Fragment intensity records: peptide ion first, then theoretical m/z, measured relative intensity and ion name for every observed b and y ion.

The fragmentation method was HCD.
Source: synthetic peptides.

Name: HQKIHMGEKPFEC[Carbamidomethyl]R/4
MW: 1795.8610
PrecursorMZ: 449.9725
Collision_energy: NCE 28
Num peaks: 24
175.119 11 y1
266.125 22 b2
322.685 56 b5^2
335.150 33 y2
354.660 67 y5^2
388.205 17 b6^2
394.220 11 b3
396.210 17 b10^3
416.716 6 b7^2
418.708 11 y6^2
430.862 28 y10^3
445.233 6 b11^3
464.192 50 y3
481.237 22 b8^2
507.304 17 b4
511.255 11 y12^3
511.740 33 y8^2
545.285 56 b9^2
553.941 6 y13^3
577.260 61 y9^2
611.261 61 y4
644.363 6 b5
645.790 22 y10^2
708.313 100 y5

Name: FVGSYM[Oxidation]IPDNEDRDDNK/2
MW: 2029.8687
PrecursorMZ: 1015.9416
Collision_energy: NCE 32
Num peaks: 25
147.113 2 y1
247.144 10 b2
261.156 13 y2
304.166 5 b3
376.183 3 y3
391.198 4 b4
491.210 2 y4
554.261 2 b5
609.255 4 y10^2
647.311 12 y5
701.296 6 b6
739.315 2 y12^2
762.338 5 y6
814.380 4 b7
820.846 2 y13^2
891.380 3 y7
892.873 5 y15^2
942.889 1 b16^2
1005.423 20 y8
1120.450 4 y9
1217.503 100 y10
1330.587 12 y11
1477.622 5 y12
1640.686 1 y13
1770.728 2 b15

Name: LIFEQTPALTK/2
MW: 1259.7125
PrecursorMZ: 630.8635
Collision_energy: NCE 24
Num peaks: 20
147.113 4 y1
227.175 65 b2
248.160 10 y2
361.245 3 y3
374.244 13 b3
379.724 2 y7^2
432.282 1 y4
444.245 2 y8^2
503.286 9 b4
517.779 78 y9^2
529.334 26 y5
574.322 9 y10^2
630.382 33 y6
732.393 5 b6
758.441 34 y7
887.483 30 y8
900.483 1 b8
1013.567 3 b9
1034.552 100 y9
1147.636 2 y10

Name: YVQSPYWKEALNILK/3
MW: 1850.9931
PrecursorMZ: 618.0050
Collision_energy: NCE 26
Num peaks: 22
147.113 4 y1
260.197 5 y2
263.139 30 b2
373.281 1 y3
391.198 7 b3
464.795 2 y8^2
478.230 2 b4
487.324 2 y4
557.835 3 y9^2
600.408 3 y5
639.366 3 y10^2
671.445 4 y6
687.893 30 y11^2
731.409 45 y12^2
740.367 2 b12^2
795.438 100 y13^2
800.488 8 y7
844.972 19 y14^2
928.583 5 y8
1114.662 3 y9
1277.725 1 y10
1374.778 2 y11

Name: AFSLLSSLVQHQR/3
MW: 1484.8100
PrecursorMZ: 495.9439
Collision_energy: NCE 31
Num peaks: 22
175.119 17 y1
219.113 55 b2
284.651 2 y4^2
303.178 27 y2
306.145 23 b3
334.185 10 y5^2
390.727 12 y6^2
419.229 2 b4
434.243 32 y7^2
440.236 46 y3
477.759 89 y8^2
534.301 100 y9^2
568.295 78 y4
590.844 23 y10^2
619.345 1 b6
634.359 85 y11^2
667.363 69 y5
707.894 6 y12^2
780.448 24 y6
867.480 43 y7
954.512 79 y8
1067.596 26 y9

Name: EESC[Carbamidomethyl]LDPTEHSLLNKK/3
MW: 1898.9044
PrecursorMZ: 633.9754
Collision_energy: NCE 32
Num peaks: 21
147.113 9 y1
259.092 9 b2
275.208 4 y2
389.251 6 y3
420.259 3 y7^2
484.780 3 y8^2
502.335 3 y4
535.304 7 y9^2
583.830 100 y10^2
615.419 3 y5
641.344 38 y11^2
697.886 25 y12^2
702.451 10 y6
777.901 10 y13^2
821.417 17 y14^2
839.510 12 y7
968.552 5 y8
1069.600 4 y9
1166.653 13 y10
1281.680 4 y11
1394.764 1 y12

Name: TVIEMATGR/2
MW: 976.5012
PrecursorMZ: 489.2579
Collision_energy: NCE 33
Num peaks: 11
175.119 11 y1
201.123 41 b2
232.140 4 y2
314.207 4 b3
333.188 6 y3
404.225 18 y4
443.250 2 b4
535.266 53 y5
664.308 66 y6
777.392 100 y7
876.461 2 y8

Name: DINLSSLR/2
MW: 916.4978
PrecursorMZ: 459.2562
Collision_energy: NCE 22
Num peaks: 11
175.119 2 y1
229.118 32 b2
288.203 1 y2
343.161 32 b3
345.201 8 y6^2
375.235 11 y3
456.245 8 b4
462.267 62 y4
543.277 2 b5
575.351 27 y5
689.394 100 y6

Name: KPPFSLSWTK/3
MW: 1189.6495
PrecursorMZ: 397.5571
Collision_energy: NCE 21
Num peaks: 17
147.113 4 y1
226.155 8 b2
248.160 13 y2
261.140 10 y4^2
279.158 4 b5^2
317.682 9 y5^2
323.208 10 b3
335.700 4 b6^2
361.198 2 y6^2
434.240 17 y3
470.276 18 b4
521.272 100 y4
522.779 4 b9^2
557.308 45 b5
634.356 22 y5
670.392 10 b6
721.388 15 y6

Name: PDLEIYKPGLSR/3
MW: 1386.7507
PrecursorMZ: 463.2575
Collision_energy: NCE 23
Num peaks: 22
175.119 1 y1
213.087 27 b2
265.158 57 y5^2
326.171 12 b3
329.206 8 y6^2
375.235 1 y3
410.737 7 y7^2
430.232 2 b7^2
432.257 10 y4
455.214 24 b4
467.279 22 y8^2
478.758 3 b8^2
529.309 100 y5
531.801 29 y9^2
568.298 23 b5
588.343 64 y10^2
645.856 77 y11^2
657.404 6 y6
731.361 21 b6
820.468 6 y7
859.456 5 b7
933.552 2 y8

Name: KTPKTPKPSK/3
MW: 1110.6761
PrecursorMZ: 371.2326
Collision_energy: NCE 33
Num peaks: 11
147.113 44 y1
230.150 10 b2
234.145 23 y2
278.676 8 y5^2
327.203 41 b3
331.198 100 y3
441.774 26 y8^2
459.293 13 y4
556.345 28 y5
657.393 28 y6
785.488 13 y7

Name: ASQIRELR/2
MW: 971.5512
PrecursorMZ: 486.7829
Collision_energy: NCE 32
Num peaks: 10
159.076 9 b2
175.119 96 y1
287.135 10 b3
288.203 100 y2
400.219 4 b4
417.246 13 y3
451.264 6 y7^2
556.320 48 b5
685.363 63 b6
798.447 54 b7

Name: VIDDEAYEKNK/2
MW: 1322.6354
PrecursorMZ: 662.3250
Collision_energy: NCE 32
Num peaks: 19
147.113 5 y1
213.160 33 b2
261.156 14 y2
328.187 8 b3
389.251 20 y3
441.222 2 y7^2
443.214 6 b4
498.735 7 y8^2
518.293 15 y4
556.249 22 y9^2
572.256 2 b5
612.791 24 y10^2
643.293 2 b6
681.357 19 y5
752.394 24 y6
881.436 16 y7
996.463 22 y8
1111.490 100 y9
1224.574 8 y10